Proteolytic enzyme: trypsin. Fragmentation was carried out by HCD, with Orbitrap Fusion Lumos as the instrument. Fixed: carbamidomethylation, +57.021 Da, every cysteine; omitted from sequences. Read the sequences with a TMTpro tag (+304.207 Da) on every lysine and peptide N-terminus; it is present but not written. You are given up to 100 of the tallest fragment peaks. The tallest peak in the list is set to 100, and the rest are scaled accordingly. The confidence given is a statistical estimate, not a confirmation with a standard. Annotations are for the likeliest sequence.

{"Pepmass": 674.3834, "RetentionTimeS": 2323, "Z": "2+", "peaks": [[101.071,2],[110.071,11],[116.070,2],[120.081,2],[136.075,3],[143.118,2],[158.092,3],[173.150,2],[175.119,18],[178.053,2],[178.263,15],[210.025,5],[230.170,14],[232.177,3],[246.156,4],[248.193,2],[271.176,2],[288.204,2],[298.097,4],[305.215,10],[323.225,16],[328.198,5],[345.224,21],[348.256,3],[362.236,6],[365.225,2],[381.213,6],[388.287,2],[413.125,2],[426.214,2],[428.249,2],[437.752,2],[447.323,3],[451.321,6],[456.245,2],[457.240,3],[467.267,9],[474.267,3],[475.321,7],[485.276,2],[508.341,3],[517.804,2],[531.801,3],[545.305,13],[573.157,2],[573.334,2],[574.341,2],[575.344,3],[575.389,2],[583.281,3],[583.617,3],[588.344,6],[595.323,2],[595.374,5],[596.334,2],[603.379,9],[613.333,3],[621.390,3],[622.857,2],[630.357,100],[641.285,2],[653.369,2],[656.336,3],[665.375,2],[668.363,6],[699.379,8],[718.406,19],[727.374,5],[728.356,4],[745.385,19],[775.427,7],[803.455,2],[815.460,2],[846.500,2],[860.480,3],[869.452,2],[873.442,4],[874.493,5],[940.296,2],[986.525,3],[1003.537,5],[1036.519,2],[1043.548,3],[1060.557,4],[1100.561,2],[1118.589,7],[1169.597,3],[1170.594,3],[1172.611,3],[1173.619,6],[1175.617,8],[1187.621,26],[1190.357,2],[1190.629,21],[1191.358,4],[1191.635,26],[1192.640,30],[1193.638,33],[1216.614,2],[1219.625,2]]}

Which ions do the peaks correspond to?
- immonium Q, 101.07
- y1-NH3, 158.09
- y1, 175.12
- y2-NH3, 271.18
- y2, 288.20
- cleaved tag, 305.22
- y3-NH3, 328.20
- y3, 345.22
- b1, 362.24
- a2, 447.32
- y4-NH3, 457.24
- y4, 474.27
- b2, 475.32
- y5, 573.33
- a3, 575.39
- b3, 603.38
- y6-NH3, 613.33
- y6, 630.36
- p-H2O++, 665.38
- b4, 718.41
- y7-H2O, 727.37
- y7-NH3, 728.36
- y7, 745.39
- b5, 775.43
- a6, 846.50
- y8, 873.44
- b6, 874.49
- y9, 986.53
- b7, 1003.54
- b8, 1060.56

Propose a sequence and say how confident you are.
1. GLQN[Deamidated]GVEGLR | 99%